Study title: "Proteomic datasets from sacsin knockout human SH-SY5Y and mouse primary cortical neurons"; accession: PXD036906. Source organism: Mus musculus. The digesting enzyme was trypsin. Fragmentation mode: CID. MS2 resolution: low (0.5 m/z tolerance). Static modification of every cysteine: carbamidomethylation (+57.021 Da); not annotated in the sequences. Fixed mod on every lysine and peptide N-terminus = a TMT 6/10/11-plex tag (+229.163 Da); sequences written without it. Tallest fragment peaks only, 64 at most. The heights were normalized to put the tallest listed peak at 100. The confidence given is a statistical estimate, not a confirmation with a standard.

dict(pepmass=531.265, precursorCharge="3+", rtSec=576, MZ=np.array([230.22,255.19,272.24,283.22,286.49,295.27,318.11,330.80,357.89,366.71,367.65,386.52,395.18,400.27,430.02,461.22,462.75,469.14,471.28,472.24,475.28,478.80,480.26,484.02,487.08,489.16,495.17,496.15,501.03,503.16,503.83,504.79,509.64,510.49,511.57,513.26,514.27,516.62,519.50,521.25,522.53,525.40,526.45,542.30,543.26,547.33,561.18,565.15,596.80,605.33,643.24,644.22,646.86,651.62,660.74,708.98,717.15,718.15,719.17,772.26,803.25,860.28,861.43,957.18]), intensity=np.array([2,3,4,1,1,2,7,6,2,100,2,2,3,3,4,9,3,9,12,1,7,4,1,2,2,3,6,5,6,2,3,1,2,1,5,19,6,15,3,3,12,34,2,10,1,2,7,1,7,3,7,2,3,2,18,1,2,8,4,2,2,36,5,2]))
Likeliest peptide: RGSSN[Deamidated]GCTAAQPR
Assignment confidence: probable, 95%
PTMs: deamidation on N5; Chemical formula: C59[13C]4H107N22[15N]O23S; Calculated mass: 1590.7735 Da; Explained intensity: 68%; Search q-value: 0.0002; Protein: BTB/POZ domain-containing protein 8 (Btbd8, D3YUB6); Protein positions: 822-834; Organism: Mus musculus; Precursor neutral mass: 1590.773 Da
Assigned peaks: y2-17 = 255.19, y2 = 272.24, b5^2+ = 366.71, b6^2+ = 395.18, y3 = 400.27, y4 = 471.28, y4 isotope = 472.24, b7^2+ = 475.28, b3-17 = 513.26, b3-17 isotope = 514.27, b8-18^2+ = 516.62, precursor-18^3+ = 525.40, y5 = 542.30, y5 isotope = 543.26, b9^2+ = 561.18, b10^2+ = 596.80, y6 = 643.24, y6 isotope = 644.22, b11^2+ = 660.74, y8 = 860.28, y8 isotope = 861.43